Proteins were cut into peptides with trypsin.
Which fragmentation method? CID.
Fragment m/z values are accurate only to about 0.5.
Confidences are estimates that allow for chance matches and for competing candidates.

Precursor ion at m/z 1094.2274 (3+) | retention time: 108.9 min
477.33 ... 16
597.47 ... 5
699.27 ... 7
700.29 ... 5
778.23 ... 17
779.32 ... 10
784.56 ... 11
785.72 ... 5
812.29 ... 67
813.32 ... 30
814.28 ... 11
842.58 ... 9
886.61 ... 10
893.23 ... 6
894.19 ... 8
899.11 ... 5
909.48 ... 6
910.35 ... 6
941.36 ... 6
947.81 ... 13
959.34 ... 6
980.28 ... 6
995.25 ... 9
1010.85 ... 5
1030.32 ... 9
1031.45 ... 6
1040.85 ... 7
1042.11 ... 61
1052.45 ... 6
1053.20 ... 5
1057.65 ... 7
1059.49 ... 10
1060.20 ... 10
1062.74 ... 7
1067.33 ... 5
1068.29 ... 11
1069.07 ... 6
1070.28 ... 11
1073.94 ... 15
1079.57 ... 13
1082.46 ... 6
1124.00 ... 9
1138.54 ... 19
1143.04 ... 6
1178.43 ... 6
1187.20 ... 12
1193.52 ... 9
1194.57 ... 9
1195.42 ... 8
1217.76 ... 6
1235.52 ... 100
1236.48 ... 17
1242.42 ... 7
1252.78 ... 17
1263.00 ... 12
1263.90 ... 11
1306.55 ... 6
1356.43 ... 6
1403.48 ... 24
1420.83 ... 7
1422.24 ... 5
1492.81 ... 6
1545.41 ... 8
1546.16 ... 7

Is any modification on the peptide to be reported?
Yes. Modification list: a TMT 6/10/11-plex tag on the N-terminus and a TMT 6/10/11-plex tag on K27.

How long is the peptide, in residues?
Number of residues: 27.

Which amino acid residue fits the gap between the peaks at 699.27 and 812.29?
With a residue mass of 113.08, leucine or isoleucine (L/I) matches the gap of 113.02.

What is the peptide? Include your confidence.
{"[TMT6plex]-GGAGVAGLPPPPWAETTWIYHDGEDTK[TMT6plex]": "very high"}

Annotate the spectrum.
y19 2+ = 1235.52; b8 = 812.29; b8 13C = 813.32; y17 2+ = 1138.54; y5 = 778.23; y2 = 477.33; y14 2+ = 947.81; y5 13C = 779.32; y7 = 1030.32; y8 = 1193.52; y15 2+ = 1040.85; b7 = 699.27; y6 = 893.23; b9 = 909.48; y7 13C = 1031.45; y9 = 1306.55

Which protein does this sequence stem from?
Metal transporter CNNM2 (Cnnm2, Q3TWN3), residues 216 to 242.

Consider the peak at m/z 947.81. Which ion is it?
m/z 947.81 represents y14 2+, namely the last 14 residues (AETTWIYHDGEDTK), charge 2+.

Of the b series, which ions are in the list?
b7, b8 and b9.